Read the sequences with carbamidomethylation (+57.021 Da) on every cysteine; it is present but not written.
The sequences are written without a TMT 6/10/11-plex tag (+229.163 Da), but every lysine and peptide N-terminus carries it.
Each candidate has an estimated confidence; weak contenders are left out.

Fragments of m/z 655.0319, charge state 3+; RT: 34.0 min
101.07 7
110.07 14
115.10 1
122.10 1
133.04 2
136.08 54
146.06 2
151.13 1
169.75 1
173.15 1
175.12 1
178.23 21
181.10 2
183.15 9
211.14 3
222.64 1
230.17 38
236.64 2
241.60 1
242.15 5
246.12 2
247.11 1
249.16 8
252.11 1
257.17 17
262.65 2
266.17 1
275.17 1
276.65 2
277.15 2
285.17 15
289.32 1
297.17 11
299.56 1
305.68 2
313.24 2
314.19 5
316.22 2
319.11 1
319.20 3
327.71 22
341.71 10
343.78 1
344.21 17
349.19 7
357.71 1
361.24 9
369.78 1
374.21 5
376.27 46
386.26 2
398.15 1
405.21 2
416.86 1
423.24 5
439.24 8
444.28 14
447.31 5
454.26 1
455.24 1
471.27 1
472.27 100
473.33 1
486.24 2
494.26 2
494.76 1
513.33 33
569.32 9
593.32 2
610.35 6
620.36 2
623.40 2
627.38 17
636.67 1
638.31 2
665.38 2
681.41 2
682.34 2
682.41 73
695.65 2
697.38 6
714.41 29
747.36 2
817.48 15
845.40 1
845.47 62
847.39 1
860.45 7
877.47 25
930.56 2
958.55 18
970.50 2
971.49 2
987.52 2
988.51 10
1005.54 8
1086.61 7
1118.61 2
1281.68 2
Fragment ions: 101.07 (immonium Q), 110.07 (immonium H), 136.08 (immonium Y), 183.15 (int(PI-28)), 211.14 (int(PI)), 230.17 (cleaved tag), 242.15 (int(IQ)), 249.16 (int(IY-28)), 252.11 (int(NH)), 257.17 (y2^2), 277.15 (int(IY)), 305.68 (y3-17^2), 314.19 (y3^2), 316.22 (a1), 344.21 (b1), 349.19 (y4-17^2), 357.71 (y4^2), 374.21 (int(PIY)), 376.27 (y1), 405.21 (int(YIQ)), 439.24 (y5^2), 444.28 (a2), 454.26 (b2-18), 455.24 (b2-17), 472.27 (b2), 494.26 (y6-18^2), 494.76 (y6-17^2), 513.33 (y2), 569.32 (b3), 610.35 (y3-17), 627.38 (y3), 665.38 (b4-17), 682.41 (b4), 697.38 (y4-17), 714.41 (y4), 817.48 (a5), 845.47 (b5), 860.45 (y5-17), 877.47 (y5), 930.56 (a6), 958.55 (b6), 987.52 (y6-18), 988.51 (y6-17), 1005.54 (y6), 1086.61 (b7), 1118.61 (y7), 1281.68 (y8)
Candidate: NQPIYIQYSNHK
Estimated confidence: very strong
Could also be: none
Mass error: +0.5 ppm; Intensity explained: 81%; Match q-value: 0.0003; Protein: Polypyrimidine tract-binding protein 2 (Ptbp2, Q66H20); Location: 123-134; Protein's organism: Rattus norvegicus; Neutral mass: 1962.074 Da

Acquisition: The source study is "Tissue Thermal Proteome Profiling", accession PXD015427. This one is from Rattus norvegicus. Protease: trypsin. Setup: Q Exactive, HCD.